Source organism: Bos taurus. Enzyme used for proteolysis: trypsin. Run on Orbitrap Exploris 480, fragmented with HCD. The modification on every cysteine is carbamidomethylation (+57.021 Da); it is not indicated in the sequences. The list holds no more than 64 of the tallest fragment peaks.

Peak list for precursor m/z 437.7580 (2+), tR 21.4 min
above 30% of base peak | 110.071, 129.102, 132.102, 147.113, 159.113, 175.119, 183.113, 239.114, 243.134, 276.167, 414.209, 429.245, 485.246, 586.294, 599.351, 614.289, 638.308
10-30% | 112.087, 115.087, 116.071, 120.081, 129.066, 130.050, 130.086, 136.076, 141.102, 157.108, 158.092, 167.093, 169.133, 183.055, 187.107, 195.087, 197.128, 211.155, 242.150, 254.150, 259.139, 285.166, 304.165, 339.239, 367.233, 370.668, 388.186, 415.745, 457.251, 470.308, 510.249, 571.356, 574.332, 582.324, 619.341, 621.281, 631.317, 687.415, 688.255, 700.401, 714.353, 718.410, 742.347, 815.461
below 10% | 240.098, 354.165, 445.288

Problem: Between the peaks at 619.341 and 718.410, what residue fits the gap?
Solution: They sit 99.069 apart, and that matches valine (V) (residue mass 99.068).

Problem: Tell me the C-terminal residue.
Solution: Arginine, symbol R.

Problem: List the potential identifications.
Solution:
1. RVTLETR: 98%

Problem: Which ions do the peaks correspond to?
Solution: 175.119 is y_1 | 276.167 is y_2 | 599.351 is b_5 | 429.245 is parent-NH3 2+ | 571.356 is a_5 | 718.410 is y_6 | 158.092 is y_1-NH3 | 619.341 is y_5 | 388.186 is y_3-NH3 | 112.087 is immonium R-NH3 | 157.108 is y_1-H2O | 470.308 is b_4 | 582.324 is b_5-NH3 | 259.139 is y_2-NH3 | 700.401 is b_6

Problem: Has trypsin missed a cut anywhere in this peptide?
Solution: Yes, 1: after R1.

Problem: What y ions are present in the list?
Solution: y1, y2, y5 and y6.

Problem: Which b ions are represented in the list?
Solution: b4, b5 and b6.